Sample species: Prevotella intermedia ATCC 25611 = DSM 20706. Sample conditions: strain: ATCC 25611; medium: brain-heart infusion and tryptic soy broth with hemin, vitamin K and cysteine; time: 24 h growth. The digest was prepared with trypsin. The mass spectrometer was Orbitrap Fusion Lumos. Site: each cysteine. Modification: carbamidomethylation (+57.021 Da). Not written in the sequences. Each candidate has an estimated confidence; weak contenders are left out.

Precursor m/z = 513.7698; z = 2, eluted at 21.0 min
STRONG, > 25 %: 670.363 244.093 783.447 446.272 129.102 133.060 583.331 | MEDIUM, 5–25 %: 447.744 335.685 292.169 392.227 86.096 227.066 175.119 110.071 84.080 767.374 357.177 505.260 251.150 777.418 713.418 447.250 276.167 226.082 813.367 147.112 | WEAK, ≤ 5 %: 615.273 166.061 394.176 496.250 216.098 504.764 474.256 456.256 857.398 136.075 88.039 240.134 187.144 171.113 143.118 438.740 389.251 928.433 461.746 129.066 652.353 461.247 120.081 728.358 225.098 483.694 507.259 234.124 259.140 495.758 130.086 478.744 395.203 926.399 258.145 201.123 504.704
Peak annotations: y(1) +R (175.119), y(2) +T (276.167), y(3) +I (389.251), y(4) +G (446.272), y(5) +H (583.331), y(5)^2 (292.169), y(6) +S (670.363), y(6)^2 (335.685), y(7) +I (783.447), y(7)^2 (392.227), y(8)^2 +Q (456.256), b(2) +DQ (244.093), b(3) +I (357.177), y(2)-NH3 (259.140), y(6)-H2O (652.353), y(8)-H2O^2 (447.250), y(8)-NH3^2 (447.744), b(2)-H2O (226.082), b(2)-NH3 (227.066), a(1) (88.039), a(2) (216.098), precursor-H2O^2 (504.764), precursor-NH3^2 (505.260), int. GI-CO (143.118), int. GI (171.113), int. IS (201.123), int. SH (225.098), int. ISHG (395.203), imm. L/I (86.096), imm. H (110.071)
Likeliest peptide: DQISHGITR
Certainty: 99%
PTMs: none
Molecular formula: C42H71N15O15
Mass error: -0.3 ppm
Backbone bonds with an ion: 8 of 8
Precursor neutral mass: 1025.525 Da